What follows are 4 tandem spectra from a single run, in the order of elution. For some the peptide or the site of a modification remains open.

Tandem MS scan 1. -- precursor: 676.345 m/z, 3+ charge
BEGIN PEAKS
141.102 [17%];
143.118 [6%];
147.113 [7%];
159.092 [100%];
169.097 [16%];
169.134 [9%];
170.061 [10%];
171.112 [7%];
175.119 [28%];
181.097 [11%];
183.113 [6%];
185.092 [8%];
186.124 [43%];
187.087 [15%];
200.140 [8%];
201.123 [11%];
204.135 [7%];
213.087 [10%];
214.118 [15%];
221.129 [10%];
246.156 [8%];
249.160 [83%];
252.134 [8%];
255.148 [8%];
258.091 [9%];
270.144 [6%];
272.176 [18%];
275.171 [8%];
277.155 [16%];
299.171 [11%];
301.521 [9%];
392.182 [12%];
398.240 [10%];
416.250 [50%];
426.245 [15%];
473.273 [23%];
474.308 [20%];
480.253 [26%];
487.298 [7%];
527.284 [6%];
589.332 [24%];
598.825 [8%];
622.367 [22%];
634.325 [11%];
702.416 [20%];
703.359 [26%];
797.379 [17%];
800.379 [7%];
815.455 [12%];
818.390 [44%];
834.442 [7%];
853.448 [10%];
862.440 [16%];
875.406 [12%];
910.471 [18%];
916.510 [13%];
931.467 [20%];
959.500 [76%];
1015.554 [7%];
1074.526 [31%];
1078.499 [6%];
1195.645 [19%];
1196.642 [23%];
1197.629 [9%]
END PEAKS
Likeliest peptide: TFK(cam)AEYIWIDGTEPTAK, doubtful, 35%; or (cam)-TFKAEYIWIDGTEPTAK, doubtful, 30%; or TFKAE(cam)YIWIDGTEPTAK, doubtful, 5%; or something else, doubtful, 30%
The fragments leave the site open.
Peaks accounted for (first sequence):
BEGIN PEAKS
141.102 [17%] [unknown];
143.118 [6%] [unknown];
147.113 [7%] [y1];
159.092 [100%] [imm(W)];
169.097 [16%] [unknown];
169.134 [9%] [unknown];
170.061 [10%] [unknown];
171.112 [7%] [unknown];
175.119 [28%] [unknown];
181.097 [11%] [unknown];
183.113 [6%] [unknown];
185.092 [8%] [unknown];
186.124 [43%] [unknown];
187.087 [15%] [unknown];
200.140 [8%] [y2-H2O];
201.123 [11%] [y2-NH3];
204.135 [7%] [unknown];
213.087 [10%] [unknown];
214.118 [15%] [unknown];
221.129 [10%] [a2];
246.156 [8%] [unknown];
249.160 [83%] [unknown];
252.134 [8%] [internal-PTA-H2O];
255.148 [8%] [unknown];
258.091 [9%] [unknown];
270.144 [6%] [internal-PTA];
272.176 [18%] [unknown];
275.171 [8%] [unknown];
277.155 [16%] [unknown];
299.171 [11%] [unknown];
301.521 [9%] [unknown];
392.182 [12%] [unknown];
398.240 [10%] [y4-H2O];
416.250 [50%] [y4];
426.245 [15%] [unknown];
473.273 [23%] [unknown];
474.308 [20%] [unknown];
480.253 [26%] [unknown];
487.298 [7%] [unknown];
527.284 [6%] [y5-H2O];
589.332 [24%] [unknown];
598.825 [8%] [unknown];
622.367 [22%] [unknown];
634.325 [11%] [b5];
702.416 [20%] [unknown];
703.359 [26%] [y7];
797.379 [17%] [b6];
800.379 [7%] [y8-H2O];
815.455 [12%] [unknown];
818.390 [44%] [y8];
834.442 [7%] [unknown];
853.448 [10%] [unknown];
862.440 [16%] [unknown];
875.406 [12%] [unknown];
910.471 [18%] [b7];
916.510 [13%] [unknown];
931.467 [20%] [y9];
959.500 [76%] [unknown];
1015.554 [7%] [unknown];
1074.526 [31%] [unknown];
1078.499 [6%] [unknown];
1195.645 [19%] [unknown];
1196.642 [23%] [unknown];
1197.629 [9%] [unknown]
END PEAKS

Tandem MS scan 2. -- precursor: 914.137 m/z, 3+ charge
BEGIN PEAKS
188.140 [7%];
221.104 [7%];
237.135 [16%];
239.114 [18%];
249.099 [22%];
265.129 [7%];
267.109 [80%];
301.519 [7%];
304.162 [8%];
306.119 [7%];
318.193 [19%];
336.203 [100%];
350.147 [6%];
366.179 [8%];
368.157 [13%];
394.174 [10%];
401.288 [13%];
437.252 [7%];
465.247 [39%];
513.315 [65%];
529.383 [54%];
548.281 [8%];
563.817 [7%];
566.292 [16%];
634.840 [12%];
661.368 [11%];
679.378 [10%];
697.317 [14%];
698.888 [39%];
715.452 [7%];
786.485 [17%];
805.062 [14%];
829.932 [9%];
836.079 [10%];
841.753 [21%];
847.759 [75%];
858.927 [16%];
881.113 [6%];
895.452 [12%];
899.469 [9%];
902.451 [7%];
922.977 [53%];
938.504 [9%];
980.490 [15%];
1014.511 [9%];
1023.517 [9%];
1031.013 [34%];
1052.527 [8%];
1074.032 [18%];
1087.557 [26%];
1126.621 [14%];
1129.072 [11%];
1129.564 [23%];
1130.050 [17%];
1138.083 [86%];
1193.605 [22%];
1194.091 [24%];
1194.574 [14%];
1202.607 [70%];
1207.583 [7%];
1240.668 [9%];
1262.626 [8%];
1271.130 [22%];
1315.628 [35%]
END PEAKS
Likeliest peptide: VVHETLTDWFDRNPNEAADIIRK selected as M+1, confident, 99%
Peaks accounted for:
BEGIN PEAKS
188.140 [7%] [unknown];
221.104 [7%] [unknown];
237.135 [16%] [internal-VH];
239.114 [18%] [internal-HE-CO];
249.099 [22%] [internal-HE-H2O];
265.129 [7%] [unknown];
267.109 [80%] [internal-HE];
301.519 [7%] [unknown];
304.162 [8%] [unknown];
306.119 [7%] [unknown];
318.193 [19%] [b3-H2O];
336.203 [100%] [b3];
350.147 [6%] [internal-HET-H2O];
366.179 [8%] [internal-VHE];
368.157 [13%] [internal-HET];
394.174 [10%] [unknown];
401.288 [13%] [unknown];
437.252 [7%] [a4];
465.247 [39%] [b4];
513.315 [65%] [unknown];
529.383 [54%] [y4];
548.281 [8%] [b5-H2O];
563.817 [7%] [y10++];
566.292 [16%] [b5];
634.840 [12%] [unknown];
661.368 [11%] [b6-H2O];
679.378 [10%] [b6];
697.317 [14%] [unknown];
698.888 [39%] [y12++];
715.452 [7%] [y6];
786.485 [17%] [y7];
805.062 [14%] [unknown];
829.932 [9%] [y14++];
836.079 [10%] [unknown];
841.753 [21%] [unknown];
847.759 [75%] [y21+++];
858.927 [16%] [unknown];
881.113 [6%] [unknown];
895.452 [12%] [b8];
899.469 [9%] [unknown];
902.451 [7%] [unknown];
922.977 [53%] [y15++];
938.504 [9%] [unknown];
980.490 [15%] [y16++];
1014.511 [9%] [unknown];
1023.517 [9%] [unknown];
1031.013 [34%] [y17++];
1052.527 [8%] [unknown];
1074.032 [18%] [unknown];
1087.557 [26%] [y18++];
1126.621 [14%] [y10];
1129.072 [11%] [y19-H2O++];
1129.564 [23%] [y19-NH3++];
1130.050 [17%] [unknown];
1138.083 [86%] [y19++];
1193.605 [22%] [y20-H2O++];
1194.091 [24%] [y20-NH3++];
1194.574 [14%] [unknown];
1202.607 [70%] [y20++];
1207.583 [7%] [unknown];
1240.668 [9%] [y11];
1262.626 [8%] [y21-NH3++];
1271.130 [22%] [y21++];
1315.628 [35%] [unknown]
END PEAKS

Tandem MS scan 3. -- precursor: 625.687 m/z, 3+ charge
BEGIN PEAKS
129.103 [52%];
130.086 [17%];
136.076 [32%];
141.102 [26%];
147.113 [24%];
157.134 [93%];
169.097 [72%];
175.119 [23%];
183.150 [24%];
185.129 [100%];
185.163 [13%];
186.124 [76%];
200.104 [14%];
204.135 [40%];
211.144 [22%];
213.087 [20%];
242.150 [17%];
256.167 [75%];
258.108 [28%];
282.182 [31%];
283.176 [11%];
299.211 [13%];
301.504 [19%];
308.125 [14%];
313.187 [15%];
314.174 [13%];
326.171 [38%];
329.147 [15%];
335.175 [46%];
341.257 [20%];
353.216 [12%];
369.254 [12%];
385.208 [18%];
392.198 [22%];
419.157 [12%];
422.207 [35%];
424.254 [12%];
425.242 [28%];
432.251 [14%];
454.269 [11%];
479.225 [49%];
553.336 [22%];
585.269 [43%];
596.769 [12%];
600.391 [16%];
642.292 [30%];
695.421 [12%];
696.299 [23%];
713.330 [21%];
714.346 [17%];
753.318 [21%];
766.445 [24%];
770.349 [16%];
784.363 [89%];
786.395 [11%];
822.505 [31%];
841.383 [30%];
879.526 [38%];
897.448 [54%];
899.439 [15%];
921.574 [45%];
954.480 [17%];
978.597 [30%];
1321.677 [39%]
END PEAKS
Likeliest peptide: IAALK(cam)PDLVIAQYSGMK, tentative, 55%; or (cam)-IAALKPDLVIAQYSGMK, doubtful, 15%; or something else, doubtful, 30%
The fragments leave the site open.
Peaks accounted for (first sequence):
BEGIN PEAKS
129.103 [52%] [y1-H2O];
130.086 [17%] [y1-NH3];
136.076 [32%] [imm(Y)];
141.102 [26%] [unknown];
147.113 [24%] [y1];
157.134 [93%] [a2];
169.097 [72%] [unknown];
175.119 [23%] [unknown];
183.150 [24%] [unknown];
185.129 [100%] [b2];
185.163 [13%] [unknown];
186.124 [76%] [unknown];
200.104 [14%] [internal-AQ];
204.135 [40%] [unknown];
211.144 [22%] [unknown];
213.087 [20%] [internal-PD];
242.150 [17%] [unknown];
256.167 [75%] [b3];
258.108 [28%] [unknown];
282.182 [31%] [unknown];
283.176 [11%] [internal-K(cam)P];
299.211 [13%] [unknown];
301.504 [19%] [unknown];
308.125 [14%] [internal-YSG];
313.187 [15%] [internal-IAQ];
314.174 [13%] [unknown];
326.171 [38%] [internal-PDL];
329.147 [15%] [unknown];
335.175 [46%] [y3];
341.257 [20%] [a4];
353.216 [12%] [unknown];
369.254 [12%] [b4];
385.208 [18%] [unknown];
392.198 [22%] [unknown];
419.157 [12%] [unknown];
422.207 [35%] [y4];
424.254 [12%] [unknown];
425.242 [28%] [internal-PDLV];
432.251 [14%] [unknown];
454.269 [11%] [unknown];
479.225 [49%] [unknown];
553.336 [22%] [unknown];
585.269 [43%] [y5];
596.769 [12%] [unknown];
600.391 [16%] [unknown];
642.292 [30%] [unknown];
695.421 [12%] [unknown];
696.299 [23%] [y6-NH3];
713.330 [21%] [y6];
714.346 [17%] [unknown];
753.318 [21%] [unknown];
766.445 [24%] [b7];
770.349 [16%] [unknown];
784.363 [89%] [y7];
786.395 [11%] [unknown];
822.505 [31%] [unknown];
841.383 [30%] [unknown];
879.526 [38%] [b8];
897.448 [54%] [y8];
899.439 [15%] [unknown];
921.574 [45%] [unknown];
954.480 [17%] [unknown];
978.597 [30%] [b9];
1321.677 [39%] [y12]
END PEAKS

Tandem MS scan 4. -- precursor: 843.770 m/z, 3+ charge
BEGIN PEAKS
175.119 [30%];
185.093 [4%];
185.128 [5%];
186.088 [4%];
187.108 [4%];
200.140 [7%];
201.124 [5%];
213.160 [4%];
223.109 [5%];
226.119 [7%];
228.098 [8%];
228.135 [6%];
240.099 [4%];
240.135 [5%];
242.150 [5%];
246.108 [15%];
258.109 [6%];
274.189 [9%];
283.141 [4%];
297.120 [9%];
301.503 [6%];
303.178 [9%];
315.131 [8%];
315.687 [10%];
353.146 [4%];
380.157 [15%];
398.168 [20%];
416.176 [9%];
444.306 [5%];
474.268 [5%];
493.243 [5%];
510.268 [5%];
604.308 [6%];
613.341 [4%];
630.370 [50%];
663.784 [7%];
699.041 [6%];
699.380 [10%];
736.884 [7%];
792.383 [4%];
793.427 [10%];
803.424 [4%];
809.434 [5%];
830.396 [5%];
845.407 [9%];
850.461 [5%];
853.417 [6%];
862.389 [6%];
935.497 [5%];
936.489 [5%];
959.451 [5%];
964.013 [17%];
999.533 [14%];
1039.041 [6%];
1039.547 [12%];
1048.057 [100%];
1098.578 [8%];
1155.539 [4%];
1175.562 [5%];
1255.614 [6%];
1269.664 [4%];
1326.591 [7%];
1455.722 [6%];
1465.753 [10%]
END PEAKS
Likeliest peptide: TGSSTPAGGNLLWSANAVVDGEIRR selected as M+1, fairly confident, 90%
Peaks accounted for:
BEGIN PEAKS
175.119 [30%] [y1];
185.093 [4%] [unknown];
185.128 [5%] [unknown];
186.088 [4%] [internal-AN];
187.108 [4%] [unknown];
200.140 [7%] [internal-NL-CO];
201.124 [5%] [unknown];
213.160 [4%] [unknown];
223.109 [5%] [unknown];
226.119 [7%] [internal-PAG];
228.098 [8%] [b3-H2O];
228.135 [6%] [internal-NL];
240.099 [4%] [unknown];
240.135 [5%] [unknown];
242.150 [5%] [unknown];
246.108 [15%] [b3];
258.109 [6%] [unknown];
274.189 [9%] [unknown];
283.141 [4%] [internal-PAGG];
297.120 [9%] [unknown];
301.503 [6%] [unknown];
303.178 [9%] [unknown];
315.131 [8%] [b4-H2O];
315.687 [10%] [y5++];
353.146 [4%] [unknown];
380.157 [15%] [unknown];
398.168 [20%] [unknown];
416.176 [9%] [b5-H2O];
444.306 [5%] [y3];
474.268 [5%] [unknown];
493.243 [5%] [unknown];
510.268 [5%] [internal-PAGGNL];
604.308 [6%] [unknown];
613.341 [4%] [y5-NH3];
630.370 [50%] [y5];
663.784 [7%] [unknown];
699.041 [6%] [unknown];
699.380 [10%] [unknown];
736.884 [7%] [y13++];
792.383 [4%] [unknown];
793.427 [10%] [y14++];
803.424 [4%] [unknown];
809.434 [5%] [unknown];
830.396 [5%] [unknown];
845.407 [9%] [unknown];
850.461 [5%] [unknown];
853.417 [6%] [unknown];
862.389 [6%] [unknown];
935.497 [5%] [y17++];
936.489 [5%] [unknown];
959.451 [5%] [unknown];
964.013 [17%] [y18++];
999.533 [14%] [y19++];
1039.041 [6%] [y20-H2O++];
1039.547 [12%] [y20-NH3++];
1048.057 [100%] [y20++];
1098.578 [8%] [y21++];
1155.539 [4%] [unknown];
1175.562 [5%] [unknown];
1255.614 [6%] [unknown];
1269.664 [4%] [y12-NH3];
1326.591 [7%] [unknown];
1455.722 [6%] [y13-NH3];
1465.753 [10%] [unknown]
END PEAKS

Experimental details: The biological material was derived from Streptomyces peucetius subsp. caesius. The protein sample was treated with trypsin for digestion. Tandem mass spectra were obtained on Q Exactive HF by means of HCD fragmentation.